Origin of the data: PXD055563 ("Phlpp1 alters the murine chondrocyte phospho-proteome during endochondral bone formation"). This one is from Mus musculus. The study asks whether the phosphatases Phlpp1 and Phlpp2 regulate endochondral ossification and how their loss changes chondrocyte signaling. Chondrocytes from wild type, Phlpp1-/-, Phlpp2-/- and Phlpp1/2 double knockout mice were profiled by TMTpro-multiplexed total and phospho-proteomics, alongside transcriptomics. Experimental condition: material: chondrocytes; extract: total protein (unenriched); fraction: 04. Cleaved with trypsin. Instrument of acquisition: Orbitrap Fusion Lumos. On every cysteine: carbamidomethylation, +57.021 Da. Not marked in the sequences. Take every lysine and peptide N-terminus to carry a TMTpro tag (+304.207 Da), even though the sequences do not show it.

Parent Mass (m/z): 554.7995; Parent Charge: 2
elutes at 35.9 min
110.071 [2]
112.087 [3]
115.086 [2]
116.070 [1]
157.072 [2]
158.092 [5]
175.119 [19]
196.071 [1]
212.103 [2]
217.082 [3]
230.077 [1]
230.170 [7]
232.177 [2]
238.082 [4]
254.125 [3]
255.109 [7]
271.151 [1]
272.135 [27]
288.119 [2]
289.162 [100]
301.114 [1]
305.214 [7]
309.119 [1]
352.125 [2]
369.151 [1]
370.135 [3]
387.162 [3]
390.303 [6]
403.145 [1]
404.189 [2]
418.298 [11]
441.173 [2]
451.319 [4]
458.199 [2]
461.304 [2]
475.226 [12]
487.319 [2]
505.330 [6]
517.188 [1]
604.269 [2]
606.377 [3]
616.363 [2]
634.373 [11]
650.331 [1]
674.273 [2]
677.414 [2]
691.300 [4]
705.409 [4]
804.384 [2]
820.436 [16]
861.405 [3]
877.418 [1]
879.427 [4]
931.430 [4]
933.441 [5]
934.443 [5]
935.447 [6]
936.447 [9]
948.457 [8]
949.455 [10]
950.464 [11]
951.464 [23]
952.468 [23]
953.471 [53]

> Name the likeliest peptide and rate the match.
1) LSEADNR | 0.99

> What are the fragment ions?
{"immonium R-NH3": 112.087, "y1-NH3": 158.092, "y1": 175.119, "SE internal": 217.082, "DN internal": 230.077, "y2-H2O": 271.151, "y2-NH3": 272.135, "SEA internal": 288.119, "y2": 289.162, "ADN internal": 301.114, "cleaved tag": 305.214, "y3-NH3": 387.162, "a1": 390.303, "SEAD internal": 403.145, "y3": 404.189, "b1": 418.298, "y4-NH3": 458.199, "y4": 475.226, "b2-H2O": 487.319, "b2": 505.330, "y5": 604.269, "a3": 606.377, "b3-H2O": 616.363, "b3": 634.373, "y6-NH3": 674.273, "a4": 677.414, "y6": 691.300, "b4": 705.409, "b5": 820.436}

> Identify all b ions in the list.
b1, b2, b3, b4 and b5.

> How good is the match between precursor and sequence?
The calculated value is m/z 554.7995, and the resulting error is 0.0 ppm.

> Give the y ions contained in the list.
y1, y2, y3, y4, y5 and y6.